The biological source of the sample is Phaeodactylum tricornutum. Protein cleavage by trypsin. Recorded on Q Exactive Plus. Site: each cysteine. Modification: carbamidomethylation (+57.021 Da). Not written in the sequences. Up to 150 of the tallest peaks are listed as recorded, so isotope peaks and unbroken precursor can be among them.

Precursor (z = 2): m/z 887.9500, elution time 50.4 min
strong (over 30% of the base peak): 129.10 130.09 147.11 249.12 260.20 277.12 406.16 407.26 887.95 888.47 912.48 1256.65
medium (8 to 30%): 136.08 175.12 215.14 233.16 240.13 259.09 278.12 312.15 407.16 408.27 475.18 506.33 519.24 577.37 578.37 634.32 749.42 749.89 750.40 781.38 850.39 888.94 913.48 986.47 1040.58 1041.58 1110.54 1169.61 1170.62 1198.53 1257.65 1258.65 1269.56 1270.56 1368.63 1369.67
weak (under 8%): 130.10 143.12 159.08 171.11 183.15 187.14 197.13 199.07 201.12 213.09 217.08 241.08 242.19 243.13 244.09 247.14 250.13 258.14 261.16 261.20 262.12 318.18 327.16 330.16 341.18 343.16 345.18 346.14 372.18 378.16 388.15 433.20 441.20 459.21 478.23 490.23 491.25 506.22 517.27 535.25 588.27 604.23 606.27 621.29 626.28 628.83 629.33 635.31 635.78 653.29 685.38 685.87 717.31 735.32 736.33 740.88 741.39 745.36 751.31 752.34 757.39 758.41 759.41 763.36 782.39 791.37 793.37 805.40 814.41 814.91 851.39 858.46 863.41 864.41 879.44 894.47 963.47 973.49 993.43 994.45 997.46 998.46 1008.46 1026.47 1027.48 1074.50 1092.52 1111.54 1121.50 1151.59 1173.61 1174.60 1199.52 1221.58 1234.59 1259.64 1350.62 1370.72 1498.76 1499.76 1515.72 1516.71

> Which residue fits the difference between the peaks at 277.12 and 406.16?
They sit 129.04 apart, and that matches glutamate (E) (residue mass 129.04).

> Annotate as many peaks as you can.
y1+: 147.11
y2+: 260.20
y3+: 407.26
y4+: 506.33
y5+: 577.37
y7+: 749.42
y8+: 912.48
y9+: 1040.58
y10+: 1169.61
y11+: 1256.65
y11++: 628.83
y12++: 685.38
y13++: 749.89
y14++: 814.41
b2+: 277.12
b3+: 406.16
b4+: 519.24
b5+: 606.27
b6+: 735.32
b7+: 863.41
b8+: 1026.47
b10+: 1198.53
b11+: 1269.56
b12+: 1368.63
y1-H2O+: 129.10
y1-NH3+: 130.09
y2-H2O+: 242.19
y8-H2O+: 894.47
y10-H2O+: 1151.59
y13-H2O++: 740.88
b3-H2O+: 388.15
b5-H2O+: 588.27
b8-H2O+: 1008.46
b11-H2O++: 626.28
b12-H2O+: 1350.62
a2+: 249.12
a3+: 378.16
a4+: 491.25
precursor-NH3++: 879.44
precursor++: 887.95
int. AV-CO: 143.12
int. AV: 171.11
int. SE-H2O: 199.07
int. LS: 201.12
int. EL-CO: 215.14
int. SE: 217.08
int. FL-CO: 233.16
int. EK-H2O: 240.13
int. EE-H2O: 241.08
int. EL: 243.13
int. GDA: 244.09
int. VF: 247.14
int. EK: 258.14
int. EE: 259.09
int. FL: 261.16
int. ELS-H2O: 312.15
int. AVF: 318.18
int. SEK-H2O: 327.16
int. ELS: 330.16
int. GDAV: 343.16
int. SEK: 345.18
int. EEL: 372.18
int. DAVF: 433.20
int. EKYG: 478.23
imm Y: 136.08
y1-H2O+ isotope: 130.10
a2+ isotope: 250.13
y2+ isotope: 261.20
b2+ isotope: 278.12
b3+ isotope: 407.16
y3+ isotope: 408.27
y5+ isotope: 578.37
y11++ isotope: 629.33
y13-H2O++ isotope: 741.39
y14++ isotope: 814.91
y8+ isotope: 913.48
b8+ isotope: 1027.48
y9+ isotope: 1041.58
y10+ isotope: 1170.62
b10+ isotope: 1199.52
y11+ isotope: 1257.65
y11+ 2nd isotope: 1258.65
b11+ isotope: 1270.56

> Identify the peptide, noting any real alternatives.
FEELSEKYGDAVFLK, 0.99

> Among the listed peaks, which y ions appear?
y1, y2, y3, y4, y5, y7, y8, y9, y10, y11, y12, y13 and y14.

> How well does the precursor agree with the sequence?
+1.6 ppm, based on a calculated m/z of 887.9485.